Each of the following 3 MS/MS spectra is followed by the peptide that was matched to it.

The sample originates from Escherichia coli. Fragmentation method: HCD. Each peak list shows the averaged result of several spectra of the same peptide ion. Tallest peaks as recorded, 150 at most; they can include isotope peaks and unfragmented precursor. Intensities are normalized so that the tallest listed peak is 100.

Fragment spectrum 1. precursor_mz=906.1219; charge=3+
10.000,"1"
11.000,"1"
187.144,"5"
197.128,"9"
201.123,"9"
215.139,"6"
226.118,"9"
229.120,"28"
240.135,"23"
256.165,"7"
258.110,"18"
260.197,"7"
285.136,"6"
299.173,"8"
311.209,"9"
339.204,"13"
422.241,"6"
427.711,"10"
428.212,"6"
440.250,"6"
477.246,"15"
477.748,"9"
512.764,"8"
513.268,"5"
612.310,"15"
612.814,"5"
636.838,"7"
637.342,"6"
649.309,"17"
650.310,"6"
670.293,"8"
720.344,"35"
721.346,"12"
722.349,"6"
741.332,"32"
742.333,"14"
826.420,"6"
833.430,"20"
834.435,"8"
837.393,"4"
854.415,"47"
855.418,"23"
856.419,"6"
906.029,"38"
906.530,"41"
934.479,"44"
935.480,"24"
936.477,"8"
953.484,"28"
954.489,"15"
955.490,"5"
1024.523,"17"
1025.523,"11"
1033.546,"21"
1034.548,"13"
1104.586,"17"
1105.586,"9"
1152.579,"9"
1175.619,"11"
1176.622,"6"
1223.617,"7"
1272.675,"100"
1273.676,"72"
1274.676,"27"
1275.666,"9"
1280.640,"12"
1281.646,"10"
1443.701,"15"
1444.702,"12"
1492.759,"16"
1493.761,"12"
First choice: FHANEAAIVAQ(deam)AGYPAAVTIATNMAGR
Probability: 99%
Cleavages seen: 15 of 26
Explained peaks: [(187.144, "int. TI-CO"), (197.128, "int. TI-H2O"), (201.123, "int. VT"), (215.139, "int. TI"), (240.135, "int. PAA"), (256.165, "int. AAI"), (258.110, "int. Q(deam)AG"), (285.136, "b2"), (339.204, "int. PAAV"), (427.711, "b8++"), (428.212, "b8++ isotope"), (440.250, "int. PAAVT"), (477.246, "b9++"), (477.748, "b9++ isotope"), (512.764, "b10++"), (513.268, "b10++ isotope"), (636.838, "y13++"), (637.342, "y13++ isotope"), (649.309, "y6"), (650.310, "y6 isotope"), (670.293, "b6"), (720.344, "y7"), (721.346, "y7 isotope"), (722.349, "y7 2nd isotope"), (741.332, "b7"), (742.333, "b7 isotope"), (826.420, "a8"), (833.430, "y8"), (834.435, "y8 isotope"), (837.393, "b8-NH3"), (854.415, "b8"), (855.418, "b8 isotope"), (856.419, "b8 2nd isotope"), (934.479, "y9"), (935.480, "y9 isotope"), (936.477, "y9 2nd isotope"), (953.484, "b9"), (954.489, "b9 isotope"), (955.490, "b9 2nd isotope"), (1024.523, "b10"), (1025.523, "b10 isotope"), (1033.546, "y10"), (1034.548, "y10 isotope"), (1104.586, "y11"), (1105.586, "y11 isotope"), (1175.619, "y12"), (1176.622, "y12 isotope"), (1272.675, "y13"), (1273.676, "y13 isotope"), (1274.676, "y13 2nd isotope"), (1275.666, "y13 3rd isotope"), (1492.759, "y15"), (1493.761, "y15 isotope")]

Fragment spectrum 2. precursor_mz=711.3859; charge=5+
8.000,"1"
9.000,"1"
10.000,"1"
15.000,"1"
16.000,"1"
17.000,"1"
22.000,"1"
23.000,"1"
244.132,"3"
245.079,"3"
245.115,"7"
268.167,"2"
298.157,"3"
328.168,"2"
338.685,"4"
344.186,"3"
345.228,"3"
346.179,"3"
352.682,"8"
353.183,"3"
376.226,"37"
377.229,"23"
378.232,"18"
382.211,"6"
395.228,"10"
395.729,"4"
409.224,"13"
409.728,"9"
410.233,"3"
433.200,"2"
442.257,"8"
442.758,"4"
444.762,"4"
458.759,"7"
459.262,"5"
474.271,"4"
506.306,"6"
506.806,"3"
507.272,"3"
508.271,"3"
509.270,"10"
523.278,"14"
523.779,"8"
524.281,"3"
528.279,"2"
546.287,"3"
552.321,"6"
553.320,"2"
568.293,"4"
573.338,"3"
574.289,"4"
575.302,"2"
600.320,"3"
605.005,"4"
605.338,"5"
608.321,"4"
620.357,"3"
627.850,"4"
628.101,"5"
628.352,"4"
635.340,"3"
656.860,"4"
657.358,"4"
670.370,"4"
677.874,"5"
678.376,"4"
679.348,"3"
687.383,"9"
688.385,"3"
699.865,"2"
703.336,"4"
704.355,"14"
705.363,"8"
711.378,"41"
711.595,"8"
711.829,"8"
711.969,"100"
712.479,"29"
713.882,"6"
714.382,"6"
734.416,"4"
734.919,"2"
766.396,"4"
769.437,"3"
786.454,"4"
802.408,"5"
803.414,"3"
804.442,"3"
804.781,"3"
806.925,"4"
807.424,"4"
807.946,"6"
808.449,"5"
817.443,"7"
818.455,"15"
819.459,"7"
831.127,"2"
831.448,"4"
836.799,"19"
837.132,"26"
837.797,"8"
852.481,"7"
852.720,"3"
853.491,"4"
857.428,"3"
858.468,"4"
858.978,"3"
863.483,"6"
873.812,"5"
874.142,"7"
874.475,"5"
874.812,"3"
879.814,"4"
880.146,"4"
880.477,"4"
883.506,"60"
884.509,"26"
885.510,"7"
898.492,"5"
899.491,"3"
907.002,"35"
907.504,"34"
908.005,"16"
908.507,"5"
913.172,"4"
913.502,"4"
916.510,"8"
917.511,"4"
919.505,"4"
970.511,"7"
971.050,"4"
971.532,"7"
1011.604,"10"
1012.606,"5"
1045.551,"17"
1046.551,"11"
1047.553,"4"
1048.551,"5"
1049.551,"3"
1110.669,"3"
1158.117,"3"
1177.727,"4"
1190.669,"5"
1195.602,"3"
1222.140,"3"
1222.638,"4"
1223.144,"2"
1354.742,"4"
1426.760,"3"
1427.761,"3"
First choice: FGKFSHLVEPGLNWKPTFIDEVKPVNVEAVR
Probability: 99%
Cleavages seen: 23 of 30
Explained peaks: [(245.079, "int. DE"), (268.167, "int. PGL"), (328.168, "int. PTF-H2O"), (345.228, "y3"), (346.179, "int. PTF"), (352.682, "b6++"), (353.183, "b6++ isotope"), (382.211, "int. PGLN"), (409.224, "b7++"), (409.728, "b7++ isotope"), (410.233, "b7++ 2nd isotope"), (442.257, "y8++"), (442.758, "y8++ isotope"), (458.759, "b8++"), (459.262, "int. PTFI"), (474.271, "y4"), (506.306, "y9++"), (506.806, "y9++ isotope"), (523.278, "b9++"), (523.779, "b9++ isotope"), (524.281, "b9++ 2nd isotope"), (568.293, "int. PGLNW"), (573.338, "y5"), (574.289, "int. PTFID"), (575.302, "int. PTFID isotope"), (600.320, "b11++"), (605.005, "y16+++"), (605.338, "y16+++ isotope"), (620.357, "y11++"), (656.860, "b12++"), (657.358, "b12++ isotope"), (677.874, "y12++"), (678.376, "y12++ isotope"), (687.383, "y6"), (688.385, "y6 isotope"), (703.336, "int. PTFIDE"), (704.355, "b6"), (705.363, "b6 isotope"), (713.882, "b13++"), (714.382, "b13++ isotope"), (734.416, "y13++"), (734.919, "y13++ isotope"), (786.454, "y7"), (804.442, "y21+++"), (804.781, "y21+++ isotope"), (806.925, "b14++"), (807.424, "b14++ isotope"), (807.946, "y14++"), (808.449, "y14++ isotope"), (817.443, "b7"), (836.799, "y22+++"), (837.132, "y22+++ isotope"), (858.468, "y15++"), (858.978, "y15++ isotope"), (879.814, "y23+++"), (880.146, "y23+++ isotope"), (880.477, "y23+++ 2nd isotope"), (883.506, "y8"), (884.509, "y8 isotope"), (885.510, "y8 2nd isotope"), (898.492, "b8-H2O"), (899.491, "b8-H2O isotope"), (907.002, "y16++"), (907.504, "y16++ isotope"), (908.005, "y16++ 2nd isotope"), (908.507, "y16++ 3rd isotope"), (916.510, "b8"), (917.511, "b8 isotope"), (919.505, "b16++"), (971.050, "y17++"), (1011.604, "y9"), (1012.606, "y9 isotope"), (1045.551, "b9"), (1046.551, "b9 isotope"), (1047.553, "b9 2nd isotope"), (1048.551, "b9 3rd isotope"), (1110.669, "y10"), (1222.140, "b21++"), (1222.638, "b21++ isotope"), (1223.144, "b21++ 2nd isotope"), (1354.742, "y12"), (1426.760, "b13"), (1427.761, "b13 isotope")]

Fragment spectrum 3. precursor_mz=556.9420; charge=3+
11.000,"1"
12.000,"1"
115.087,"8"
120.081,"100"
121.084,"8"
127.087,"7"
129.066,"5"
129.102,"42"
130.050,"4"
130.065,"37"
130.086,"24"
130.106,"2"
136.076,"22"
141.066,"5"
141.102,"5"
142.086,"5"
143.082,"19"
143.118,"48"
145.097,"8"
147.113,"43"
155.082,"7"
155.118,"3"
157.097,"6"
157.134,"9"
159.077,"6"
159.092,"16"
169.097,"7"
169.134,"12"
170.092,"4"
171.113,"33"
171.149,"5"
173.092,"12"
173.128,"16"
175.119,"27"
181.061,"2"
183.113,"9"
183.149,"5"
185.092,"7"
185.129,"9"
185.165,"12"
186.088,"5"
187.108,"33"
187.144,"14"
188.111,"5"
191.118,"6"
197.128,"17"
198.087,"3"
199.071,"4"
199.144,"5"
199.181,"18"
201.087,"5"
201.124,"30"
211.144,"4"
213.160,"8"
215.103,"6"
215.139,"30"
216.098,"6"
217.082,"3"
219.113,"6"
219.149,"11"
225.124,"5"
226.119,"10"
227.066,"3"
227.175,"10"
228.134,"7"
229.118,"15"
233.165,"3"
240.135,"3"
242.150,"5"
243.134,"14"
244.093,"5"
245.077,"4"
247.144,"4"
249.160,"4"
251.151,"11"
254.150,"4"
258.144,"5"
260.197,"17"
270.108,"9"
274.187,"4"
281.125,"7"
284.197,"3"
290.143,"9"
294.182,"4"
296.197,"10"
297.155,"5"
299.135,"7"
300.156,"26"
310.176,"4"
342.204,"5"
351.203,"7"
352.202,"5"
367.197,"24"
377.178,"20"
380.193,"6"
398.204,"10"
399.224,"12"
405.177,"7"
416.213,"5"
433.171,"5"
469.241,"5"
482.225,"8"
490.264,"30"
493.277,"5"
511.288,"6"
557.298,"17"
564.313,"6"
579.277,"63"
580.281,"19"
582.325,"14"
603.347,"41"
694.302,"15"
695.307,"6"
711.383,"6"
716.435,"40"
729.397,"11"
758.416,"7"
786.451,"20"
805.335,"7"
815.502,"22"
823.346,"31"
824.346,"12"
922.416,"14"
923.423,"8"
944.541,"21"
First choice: GGTTVIAFVEDPDGYK
Probability: 99%
Cleavages seen: 10 of 15
Explained peaks: [(120.081, "imm(F)"), (121.084, "imm(F) isotope"), (129.102, "y1-H2O"), (130.086, "y1-NH3"), (136.076, "imm(Y)"), (147.113, "y1"), (198.087, "b3-H2O"), (216.098, "b3"), (270.108, "int. PDG"), (284.197, "int. VIA"), (290.143, "y5++"), (299.135, "b4-H2O"), (310.176, "y2"), (367.197, "y3"), (398.204, "b5-H2O"), (416.213, "b5"), (433.171, "int. PDGY"), (482.225, "y4"), (511.288, "b6-H2O"), (579.277, "y5"), (580.281, "y5 isotope"), (582.325, "b7-H2O"), (694.302, "y6"), (695.307, "y6 isotope"), (729.397, "b8-H2O"), (805.335, "y7-H2O"), (823.346, "y7"), (824.346, "y7 isotope"), (922.416, "y8"), (923.423, "y8 isotope")]